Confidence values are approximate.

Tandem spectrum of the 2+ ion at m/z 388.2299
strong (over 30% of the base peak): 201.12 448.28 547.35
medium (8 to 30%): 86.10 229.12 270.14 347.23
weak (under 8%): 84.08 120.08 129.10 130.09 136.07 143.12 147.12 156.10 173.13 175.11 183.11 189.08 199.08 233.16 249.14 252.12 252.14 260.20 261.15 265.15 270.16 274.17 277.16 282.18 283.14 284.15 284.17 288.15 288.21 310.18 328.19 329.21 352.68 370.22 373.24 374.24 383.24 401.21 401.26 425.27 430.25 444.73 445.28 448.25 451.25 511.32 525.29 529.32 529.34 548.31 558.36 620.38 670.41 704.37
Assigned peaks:
y2	260.20
y3	347.23
y4	448.28
y5	547.35
y5++	274.17
b2	229.12
b3	328.19
y1-H2O	129.10
y1-NH3	130.09
y5-H2O	529.34
b3-H2O	310.18
a2	201.12
int(VTS)	288.15
K-NH3 immonium	84.08
L/I immonium	86.10
Proposed peptide: DLVTSLK
Estimated confidence: leaning
Neutral mass: 774.445 Da

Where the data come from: Biological source: Homo sapiens. The digest was prepared with trypsin. Instrument: TripleTOF 5600.